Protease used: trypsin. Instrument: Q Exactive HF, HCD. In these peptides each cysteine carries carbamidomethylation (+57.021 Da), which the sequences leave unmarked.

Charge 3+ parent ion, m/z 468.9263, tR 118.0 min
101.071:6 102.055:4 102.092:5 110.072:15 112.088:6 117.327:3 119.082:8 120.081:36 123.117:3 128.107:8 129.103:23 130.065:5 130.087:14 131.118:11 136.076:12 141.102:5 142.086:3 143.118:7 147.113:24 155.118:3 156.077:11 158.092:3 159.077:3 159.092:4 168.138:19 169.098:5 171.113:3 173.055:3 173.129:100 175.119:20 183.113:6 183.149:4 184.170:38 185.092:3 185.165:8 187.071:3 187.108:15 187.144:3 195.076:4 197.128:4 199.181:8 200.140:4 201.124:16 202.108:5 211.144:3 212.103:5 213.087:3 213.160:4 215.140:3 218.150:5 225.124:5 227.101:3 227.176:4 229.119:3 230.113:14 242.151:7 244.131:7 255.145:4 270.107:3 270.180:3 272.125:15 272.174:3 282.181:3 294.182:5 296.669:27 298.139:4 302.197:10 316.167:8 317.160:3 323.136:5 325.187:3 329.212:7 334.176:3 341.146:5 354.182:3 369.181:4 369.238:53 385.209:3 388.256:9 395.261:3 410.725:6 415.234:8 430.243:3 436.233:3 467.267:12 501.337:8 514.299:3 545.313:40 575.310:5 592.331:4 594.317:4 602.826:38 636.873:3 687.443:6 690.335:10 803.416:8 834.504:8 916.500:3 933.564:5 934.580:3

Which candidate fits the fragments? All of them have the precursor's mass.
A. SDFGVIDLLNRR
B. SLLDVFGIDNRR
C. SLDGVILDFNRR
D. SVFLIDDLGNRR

Answer: C, SLDGVILDFNRR.

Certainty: 0.99
Interpreted peaks:
  173.13 a2
  545.31 y9++
  602.83 y10++
  120.08 immonium F
  296.67 y4++
  175.12 y1
  201.12 b2
  272.13 DGV internal
  467.27 y7++
  690.34 y5-NH3
  803.42 y6-NH3
  183.11 b2-H2O
  112.09 immonium R-NH3
  410.73 y6++
  575.31 y4-NH3
  592.33 y4
  298.14 b3-H2O
  594.32 y10-NH3++
  354.18 y5++
  916.50 y7-NH3
  158.09 y1-NH3
  385.21 LDGV internal
  270.18 GVI internal